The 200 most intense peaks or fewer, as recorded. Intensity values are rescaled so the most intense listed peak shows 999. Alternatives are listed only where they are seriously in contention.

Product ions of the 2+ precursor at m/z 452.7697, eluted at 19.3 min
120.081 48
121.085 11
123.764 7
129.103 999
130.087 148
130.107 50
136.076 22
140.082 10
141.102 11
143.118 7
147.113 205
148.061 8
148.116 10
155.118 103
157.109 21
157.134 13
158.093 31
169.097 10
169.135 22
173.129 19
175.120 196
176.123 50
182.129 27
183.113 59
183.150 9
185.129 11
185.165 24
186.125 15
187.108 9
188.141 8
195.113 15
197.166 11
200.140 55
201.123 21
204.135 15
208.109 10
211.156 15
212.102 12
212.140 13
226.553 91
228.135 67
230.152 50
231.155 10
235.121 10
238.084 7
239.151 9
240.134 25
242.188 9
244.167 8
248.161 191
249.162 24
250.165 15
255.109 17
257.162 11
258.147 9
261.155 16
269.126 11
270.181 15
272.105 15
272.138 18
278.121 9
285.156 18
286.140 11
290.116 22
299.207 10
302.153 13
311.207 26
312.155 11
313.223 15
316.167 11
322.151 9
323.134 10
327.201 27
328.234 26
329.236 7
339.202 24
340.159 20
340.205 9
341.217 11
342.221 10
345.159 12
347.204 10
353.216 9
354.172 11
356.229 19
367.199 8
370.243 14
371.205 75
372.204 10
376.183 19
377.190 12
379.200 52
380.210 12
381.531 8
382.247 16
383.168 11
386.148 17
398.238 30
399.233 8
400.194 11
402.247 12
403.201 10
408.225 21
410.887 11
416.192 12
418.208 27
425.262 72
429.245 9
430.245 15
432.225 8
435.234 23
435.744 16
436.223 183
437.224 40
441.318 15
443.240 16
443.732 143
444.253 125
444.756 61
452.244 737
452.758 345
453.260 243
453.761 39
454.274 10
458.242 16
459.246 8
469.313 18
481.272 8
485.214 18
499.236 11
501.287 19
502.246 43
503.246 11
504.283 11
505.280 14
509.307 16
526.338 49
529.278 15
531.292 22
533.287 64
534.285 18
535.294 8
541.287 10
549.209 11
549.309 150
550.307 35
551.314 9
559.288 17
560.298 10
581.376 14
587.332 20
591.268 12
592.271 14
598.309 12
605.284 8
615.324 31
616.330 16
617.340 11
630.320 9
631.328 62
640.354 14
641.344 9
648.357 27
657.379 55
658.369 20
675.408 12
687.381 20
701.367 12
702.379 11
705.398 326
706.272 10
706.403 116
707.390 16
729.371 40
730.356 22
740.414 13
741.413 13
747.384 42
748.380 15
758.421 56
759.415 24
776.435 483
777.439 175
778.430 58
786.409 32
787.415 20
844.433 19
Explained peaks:
y1+ +K 147.113
y2+ +T 248.161
y3+ +M 379.200
y4+ +G 436.223
y5+ +I 549.309
y7+ +GV 705.398
y8+ +A 776.435
b2+ +KA 200.140
b3+ +G 257.162
b4+ +V 356.229
b5+ +I 469.313
b6+ +G 526.338
b7+ +M 657.379
b8+ +T 758.421
y1-H2O+ 129.103
y1-NH3+ 130.087
y2-H2O+ 230.152
y4-H2O+ 418.208
y5-H2O+ 531.292
y7-H2O+ 687.381
y8-NH3+ 759.415
y8-NH3++ 380.210
b2-H2O+ 182.129
b2-NH3+ 183.113
b3-H2O+ 239.151
b3-NH3+ 240.134
b4-NH3+ 339.202
b6-NH3+ 509.307
b7-NH3+ 640.354
b8-H2O+ 740.414
b8-NH3++ 371.205
a4+ 328.234
a5+ 441.318
p-NH3++ 444.253
int AGV 228.135
int GVI 270.181
int GMT-H2O 272.105
int GMT 290.116
int IGM 302.153
int GVIG 327.201
int AGVI 341.217
int IGMT 403.201
y1-H2O+ isotope 130.107
y1+ isotope 148.116
y2-H2O+ isotope 231.155
y2+ isotope 249.162
a4+ isotope 329.236
b4-NH3+ isotope 340.205
y4+ isotope 437.224
p-NH3++ isotope 444.756
y5+ isotope 550.307
y5+ 2nd isotope 551.314
y7+ isotope 706.403
b8-H2O+ isotope 741.413
y8+ isotope 777.439
Proposed peptide: KAGVIGMTK 0.99
Calculated monoisotopic mass: 903.5212 Da
Mass error: +4.1 ppm
Share of listed intensity explained: 52%
Bonds covered: 8 of 8
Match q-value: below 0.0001
Precursor neutral mass: 903.525 Da

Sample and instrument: Sample origin: Fervidobacterium pennivorans DSM 9078. Experimental condition: strain: DSM 9078; genome: CP003260. Cleaved with trypsin. The peptides were measured on Orbitrap Exploris 480.